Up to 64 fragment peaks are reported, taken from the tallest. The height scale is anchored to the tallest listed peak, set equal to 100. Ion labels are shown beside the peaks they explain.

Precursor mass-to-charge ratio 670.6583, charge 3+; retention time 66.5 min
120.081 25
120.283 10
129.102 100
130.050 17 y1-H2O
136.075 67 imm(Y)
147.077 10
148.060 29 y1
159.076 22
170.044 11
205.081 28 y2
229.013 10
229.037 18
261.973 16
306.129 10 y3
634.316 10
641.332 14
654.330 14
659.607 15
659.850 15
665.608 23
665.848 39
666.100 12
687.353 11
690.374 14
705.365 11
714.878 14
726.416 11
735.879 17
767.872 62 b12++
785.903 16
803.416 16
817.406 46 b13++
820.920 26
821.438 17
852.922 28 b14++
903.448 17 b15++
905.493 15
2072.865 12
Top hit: KM[+15.9949]KGDYYRYLAEVATGE - 0.90
Modified residues: oxidation on M2
Intensity explained: 36%
Cleavages seen: 5 of 16
Source protein: 14-3-3 protein gamma (YWHAG, P61981)
Residues: 125-141
Organism: Homo sapiens

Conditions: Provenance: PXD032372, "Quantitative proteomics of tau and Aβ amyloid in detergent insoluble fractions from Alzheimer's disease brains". The origin of the sample is Homo sapiens. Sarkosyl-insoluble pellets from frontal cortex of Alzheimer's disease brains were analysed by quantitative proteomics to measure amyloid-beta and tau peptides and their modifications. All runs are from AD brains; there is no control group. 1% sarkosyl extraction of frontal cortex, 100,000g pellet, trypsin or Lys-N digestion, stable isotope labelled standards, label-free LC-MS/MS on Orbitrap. Sample conditions: material: frontal cortex; clinical group: Alzheimer's disease. Protease: Lys-N. Measured on Orbitrap Eclipse (HCD).